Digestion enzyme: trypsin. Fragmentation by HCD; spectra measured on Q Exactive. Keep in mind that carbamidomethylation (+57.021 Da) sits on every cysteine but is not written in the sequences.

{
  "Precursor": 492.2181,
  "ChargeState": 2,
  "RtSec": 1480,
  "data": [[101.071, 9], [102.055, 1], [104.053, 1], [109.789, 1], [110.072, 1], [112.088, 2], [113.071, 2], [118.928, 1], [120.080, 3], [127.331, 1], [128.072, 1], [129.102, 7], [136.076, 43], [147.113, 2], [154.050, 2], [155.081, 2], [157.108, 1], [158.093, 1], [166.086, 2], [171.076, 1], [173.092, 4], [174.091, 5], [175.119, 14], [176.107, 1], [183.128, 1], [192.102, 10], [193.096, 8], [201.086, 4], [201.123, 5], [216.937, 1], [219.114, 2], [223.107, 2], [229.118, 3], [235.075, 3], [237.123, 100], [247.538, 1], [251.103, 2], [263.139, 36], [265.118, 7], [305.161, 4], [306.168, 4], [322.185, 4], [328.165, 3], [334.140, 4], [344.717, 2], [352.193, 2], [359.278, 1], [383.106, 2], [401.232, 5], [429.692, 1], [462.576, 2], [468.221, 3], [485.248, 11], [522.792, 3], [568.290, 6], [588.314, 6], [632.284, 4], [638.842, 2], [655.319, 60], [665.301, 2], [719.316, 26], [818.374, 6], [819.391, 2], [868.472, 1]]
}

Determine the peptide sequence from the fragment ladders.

Since the precursor at m/z 492.2181 has charge 2+, its neutral mass is 982.422 Da.

With water plus a proton (19.018) as the starting point, the y ladder from the C-terminus reads:
y1 175.119: +156.101 = R
y2 322.185: +147.066 = F
y3 485.248: +163.063 = Y
y4 632.284: +147.036 = M(+15.99)
y5 719.316: +87.032 = S
Step from the last y ion to MH+: 264.11 = a gap that may be T + Y (this step gives no order)

That gives [264.11]SM(+15.99)YFR; these steps do not settle the rest.

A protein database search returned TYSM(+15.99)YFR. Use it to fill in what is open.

Gap 264.11 -> TY (264.111)
Total: 982.422 Da calculated, 982.422 Da from the precursor.

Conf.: 0.99
Interpreted peaks:
| m/z | ion |
|---|---|
| 104.053 | imm. M |
| 112.088 | imm. R-NH3 |
| 120.080 | imm. F |
| 136.076 | imm. Y |
| 157.108 | y1-H2O |
| 158.093 | y1-NH3 |
| 175.119 | y1 |
| 223.107 | internal YS-CO |
| 235.075 | internal SM(+15.99) |
| 237.123 | a2 |
| 251.103 | internal YS |
| 265.118 | b2 |
| 305.161 | y2-NH3 |
| 322.185 | y2 |
| 334.140 | b3-H2O |
| 468.221 | y3-NH3 |
| 485.248 | y3 |
| 568.290 | y4-CH4SO |
| 632.284 | y4 |
| 655.319 | y5-CH4SO |
| 719.316 | y5 |